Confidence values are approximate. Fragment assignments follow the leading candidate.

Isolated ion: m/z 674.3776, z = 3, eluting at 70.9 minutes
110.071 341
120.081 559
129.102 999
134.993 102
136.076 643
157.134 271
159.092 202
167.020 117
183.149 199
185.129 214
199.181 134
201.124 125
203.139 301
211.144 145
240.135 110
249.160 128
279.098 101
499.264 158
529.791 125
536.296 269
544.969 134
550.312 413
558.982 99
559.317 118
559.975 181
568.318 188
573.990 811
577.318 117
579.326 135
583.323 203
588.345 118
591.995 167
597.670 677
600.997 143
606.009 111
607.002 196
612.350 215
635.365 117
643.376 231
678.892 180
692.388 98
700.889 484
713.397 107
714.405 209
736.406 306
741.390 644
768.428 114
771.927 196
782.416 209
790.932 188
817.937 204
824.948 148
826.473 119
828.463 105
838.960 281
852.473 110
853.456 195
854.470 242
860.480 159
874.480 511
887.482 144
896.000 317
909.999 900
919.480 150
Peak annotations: y2 +IA = 203.139 | b9^2+ = 529.791 | b10^2+ +V = 579.326 | b11^2+ +K = 643.376 | b12^2+ +D = 700.889 | b13^2+ +Y = 782.416 | b14^2+ +L = 838.960 | b15^2+ +A = 874.480 | b16^2+ +A = 909.999 | y2-H2O = 185.129 | b6-NH3 = 714.405 | immonium F = 120.081 | immonium Y = 136.076
Peptide candidates:
* GFRRLTPTEVKDYLAAIA	fairly confident, 90%
PTMs: none | Calculated monoisotopic mass: 2020.1106 Da | Mass error: +0.2 ppm | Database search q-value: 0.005 | Source protein: Proteasome subunit alpha type-2 (PSMA2, P25787) | Neutral mass: 2020.111 Da

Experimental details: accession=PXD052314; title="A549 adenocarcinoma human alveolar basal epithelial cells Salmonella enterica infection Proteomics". Species listed for the study: Escherichia coli and Homo sapiens. Sample details: strain: A549; material: cells. Digestion: none; peptides measured without protease treatment. Instrument: Orbitrap Exploris 480 (fragmentation by HCD).